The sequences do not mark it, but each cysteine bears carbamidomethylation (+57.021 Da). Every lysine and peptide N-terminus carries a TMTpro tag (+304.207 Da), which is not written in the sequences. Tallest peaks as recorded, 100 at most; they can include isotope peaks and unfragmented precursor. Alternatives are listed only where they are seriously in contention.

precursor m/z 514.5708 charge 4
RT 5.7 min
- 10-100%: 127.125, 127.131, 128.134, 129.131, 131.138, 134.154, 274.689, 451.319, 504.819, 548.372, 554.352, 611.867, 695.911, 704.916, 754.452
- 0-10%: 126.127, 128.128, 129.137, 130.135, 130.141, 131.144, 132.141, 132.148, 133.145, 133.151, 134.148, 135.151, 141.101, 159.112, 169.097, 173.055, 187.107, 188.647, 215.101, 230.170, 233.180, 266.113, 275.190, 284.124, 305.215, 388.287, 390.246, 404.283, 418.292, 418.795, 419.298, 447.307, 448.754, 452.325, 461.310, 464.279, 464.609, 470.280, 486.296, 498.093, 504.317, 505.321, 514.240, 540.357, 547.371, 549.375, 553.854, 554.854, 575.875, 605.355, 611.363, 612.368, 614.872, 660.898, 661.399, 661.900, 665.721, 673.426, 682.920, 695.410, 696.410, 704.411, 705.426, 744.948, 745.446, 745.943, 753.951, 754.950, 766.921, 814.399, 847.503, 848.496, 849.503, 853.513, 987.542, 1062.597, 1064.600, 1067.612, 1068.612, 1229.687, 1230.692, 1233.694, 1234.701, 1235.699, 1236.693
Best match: VKGDVDVSVPK
Conf.: 0.99
Modified residues: only the fixed ones; Calculated monoisotopic mass: 2054.2557 Da; Mass error: -0.8 ppm; Intensity explained: 85%; Observed mass: 2054.254 Da
Annotation: 126.127 reporter, 127.125 reporter, 127.131 reporter, 128.128 reporter, 128.134 reporter, 129.131 reporter, 129.137 reporter, 130.135 reporter, 130.141 reporter, 131.138 reporter, 131.144 reporter, 132.141 reporter, 132.148 reporter, 133.145 reporter, 133.151 reporter, 134.148 reporter, 134.154 reporter, 135.151 reporter, 159.112 internal VS-CO, 169.097 internal VS-H2O, 173.055 internal GD, 187.107 internal VS, 215.101 internal DV, 274.689 y2^2, 275.190 y2^2 13C, 305.215 cleaved tag, 404.283 b1, 418.795 b2^2, 419.298 b2^2 13C, 447.307 b3^2, 451.319 y1, 452.325 y1 13C, 504.819 b4^2, 505.321 b4^2 13C, 548.372 y2, 549.375 y2 13C, 554.352 b5^2, 554.854 b5^2 13C, 605.355 internal KGD, 611.867 b6^2, 612.368 b6^2 13C, 661.399 b7^2, 661.900 b7^2 13C, 695.911 b8-H2O^2, 696.410 b8-H2O^2 13C, 704.916 b8^2, 745.446 b9-H2O^2, 745.943 b9-H2O^2 13C, 754.452 b9^2, 754.950 b9^2 13C

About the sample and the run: This one is from Homo sapiens. Experimental condition: run type: fraction series; material: spinal cord tissue; extract: high-pH reversed-phase peptide fraction; fraction: 06. Proteolysis was carried out with trypsin. Peptides were fragmented with HCD and the spectra were recorded on Orbitrap Astral.